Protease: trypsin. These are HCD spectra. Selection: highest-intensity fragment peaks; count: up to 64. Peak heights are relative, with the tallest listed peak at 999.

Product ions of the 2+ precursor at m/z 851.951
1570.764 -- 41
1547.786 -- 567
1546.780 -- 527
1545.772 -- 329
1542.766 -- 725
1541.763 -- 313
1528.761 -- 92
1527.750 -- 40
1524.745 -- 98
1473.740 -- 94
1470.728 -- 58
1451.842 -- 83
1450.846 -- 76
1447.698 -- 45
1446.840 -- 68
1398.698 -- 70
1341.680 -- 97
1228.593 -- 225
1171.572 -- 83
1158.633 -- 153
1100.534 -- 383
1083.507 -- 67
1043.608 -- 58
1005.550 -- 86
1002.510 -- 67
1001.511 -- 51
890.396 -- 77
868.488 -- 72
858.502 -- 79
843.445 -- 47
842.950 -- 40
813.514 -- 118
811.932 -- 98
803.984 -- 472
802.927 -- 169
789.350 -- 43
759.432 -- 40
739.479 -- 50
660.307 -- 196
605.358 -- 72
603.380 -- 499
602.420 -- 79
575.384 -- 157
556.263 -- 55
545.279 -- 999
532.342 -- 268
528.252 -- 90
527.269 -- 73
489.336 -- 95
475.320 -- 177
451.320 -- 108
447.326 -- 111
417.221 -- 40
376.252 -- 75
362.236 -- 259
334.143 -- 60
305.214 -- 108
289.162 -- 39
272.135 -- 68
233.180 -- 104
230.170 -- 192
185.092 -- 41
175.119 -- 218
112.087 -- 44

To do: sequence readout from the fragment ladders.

The precursor, m/z 851.951 with charge state 2+, has neutral mass 1701.887 Da.

y ions: C-terminus first, starting mass water plus a proton (19.018):
y1 175.119: +156.101 = R
y2 289.162: +114.043 = N
y3 417.221: +128.059 = Q
y4 545.279: +128.058 = Q
y5 660.307: +115.028 = D
y6 789.350: +129.043 = E
y7 890.396: +101.046 = T
y9 1100.534: +210.138 = a mass that would fit L/I + P
y10 1171.572: +71.038 = A
y11 1228.593: +57.021 = G
y12 1341.680: +113.087 = L/I
Remaining mass between the last y ion and MH+: 361.21 = G with the terminal +304.21

b series, read from the N-terminus, starting from a proton (1.007):
b1 362.236: +361.229 = G with the terminal +304.21
b2 475.320: +113.084 = L/I
b3 532.342: +57.022 = G
b4 603.380: +71.038 = A
b6 813.514: +210.134 = a mass that would fit L/I + P
b8 1043.608: +230.094 = a mass that would fit E + T, or M + V
b9 1158.633: +115.025 = D

What the steps support is [+304.2071]-GLGA{210.134}TEDQQNR; they leave the rest open. I and L are not distinguished.

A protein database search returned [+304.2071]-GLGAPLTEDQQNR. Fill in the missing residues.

210.134 Da is PL, whose residues add up to 210.137.
Total: 1701.897 Da calculated, 1701.887 Da from the precursor.

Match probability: 90%
Ion assignments: y1 175.12; y2 289.16; y3 417.22; y4 545.28; y5 660.31; y6 789.35; y7 890.40; y9 1100.53; y10 1171.57; y11 1228.59; y12 1341.68; b1 362.24; b2 475.32; b3 532.34; b4 603.38; b6 813.51; b8 1043.61; b9 1158.63; y2-NH3 272.14; y4-H2O 527.27; y4-NH3 528.25; y9-NH3 1083.51; a2 447.33; a4 575.38; p-H2O^2+ 842.95; p-NH3^2+ 843.45; int(PLTED) 556.26; imm R-NH3 112.09; tag ion 305.21